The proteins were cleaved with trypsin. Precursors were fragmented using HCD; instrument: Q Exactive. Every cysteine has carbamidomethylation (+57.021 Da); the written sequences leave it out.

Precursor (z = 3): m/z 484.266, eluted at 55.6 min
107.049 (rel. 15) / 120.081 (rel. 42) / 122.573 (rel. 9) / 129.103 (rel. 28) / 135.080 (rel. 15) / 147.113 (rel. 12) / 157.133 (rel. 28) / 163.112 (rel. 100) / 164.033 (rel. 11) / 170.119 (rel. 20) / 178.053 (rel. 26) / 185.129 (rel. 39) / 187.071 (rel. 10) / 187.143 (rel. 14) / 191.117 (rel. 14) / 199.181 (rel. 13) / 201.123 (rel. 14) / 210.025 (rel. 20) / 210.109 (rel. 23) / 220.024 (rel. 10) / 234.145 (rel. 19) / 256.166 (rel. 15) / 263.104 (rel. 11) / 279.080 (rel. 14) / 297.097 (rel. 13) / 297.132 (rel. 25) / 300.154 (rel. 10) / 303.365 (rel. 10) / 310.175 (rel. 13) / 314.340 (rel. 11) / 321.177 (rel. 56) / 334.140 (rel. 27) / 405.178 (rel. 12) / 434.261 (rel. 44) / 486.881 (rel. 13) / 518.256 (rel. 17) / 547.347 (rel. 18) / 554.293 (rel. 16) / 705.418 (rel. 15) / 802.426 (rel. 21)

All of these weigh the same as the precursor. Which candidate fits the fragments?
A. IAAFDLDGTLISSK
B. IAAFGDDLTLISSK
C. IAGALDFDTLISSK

A
b and y ions that find a matching peak: 9 for A, 7 for B and 6 for C.

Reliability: 99%
Fragment matches: y_1 at 147.113; y_2 at 234.145; y_3 at 321.177; y_4 at 434.261; y_5 at 547.347; y_7 at 705.418; b_2 at 185.129; b_3 at 256.166; b_5 at 518.256; y_1-H2O at 129.103; y_8-H2O at 802.426; a_2 at 157.133; internal AFD at 334.140; internal AAFD at 405.178; imm(F) at 120.081